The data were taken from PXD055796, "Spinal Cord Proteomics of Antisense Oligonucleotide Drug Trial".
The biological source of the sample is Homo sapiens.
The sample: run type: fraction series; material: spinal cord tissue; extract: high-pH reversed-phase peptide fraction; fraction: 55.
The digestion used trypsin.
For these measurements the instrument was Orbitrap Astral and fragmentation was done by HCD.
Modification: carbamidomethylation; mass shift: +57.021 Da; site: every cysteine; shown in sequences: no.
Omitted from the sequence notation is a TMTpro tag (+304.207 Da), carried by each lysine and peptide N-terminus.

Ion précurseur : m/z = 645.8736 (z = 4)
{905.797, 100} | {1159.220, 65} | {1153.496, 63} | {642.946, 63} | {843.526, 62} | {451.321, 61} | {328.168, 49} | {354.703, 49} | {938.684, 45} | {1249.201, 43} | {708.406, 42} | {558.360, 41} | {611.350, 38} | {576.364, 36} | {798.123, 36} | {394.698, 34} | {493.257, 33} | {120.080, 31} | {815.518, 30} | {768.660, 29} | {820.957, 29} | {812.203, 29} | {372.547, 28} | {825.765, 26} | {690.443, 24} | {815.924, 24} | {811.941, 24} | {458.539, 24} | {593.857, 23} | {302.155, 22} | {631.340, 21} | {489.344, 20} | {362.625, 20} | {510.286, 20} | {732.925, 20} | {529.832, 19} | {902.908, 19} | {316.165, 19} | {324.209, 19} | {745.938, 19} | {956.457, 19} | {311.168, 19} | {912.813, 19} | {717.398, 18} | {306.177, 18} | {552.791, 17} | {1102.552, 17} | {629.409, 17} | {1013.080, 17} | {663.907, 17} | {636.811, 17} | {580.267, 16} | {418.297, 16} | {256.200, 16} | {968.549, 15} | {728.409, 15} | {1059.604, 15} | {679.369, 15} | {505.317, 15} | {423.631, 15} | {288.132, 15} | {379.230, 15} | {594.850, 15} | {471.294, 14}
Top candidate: LASAPVPFTVLSLTGNPCK
ID confidence: 0.90
Next best: nothing close
Mods: only the fixed ones
Chemical formula: C105[13C]14H196N24[15N]4O32S
Explained intensity: 26%
Bond coverage: 8 of 18
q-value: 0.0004
Protein match: E3 ubiquitin-protein ligase UBR4 (UBR4, Q5T4S7)
Species: Homo sapiens
Ions assigned: 120.080 is imm F; 306.177 is y2²⁺; 354.703 is y3²⁺; 418.297 is b1; 451.321 is y1; 489.344 is b2; 558.360 is b3-H2O; 576.364 is b3; 611.350 is y2; 708.406 is y3; 811.941 is y12-H2O²⁺; 820.957 is y12²⁺; 843.526 is b6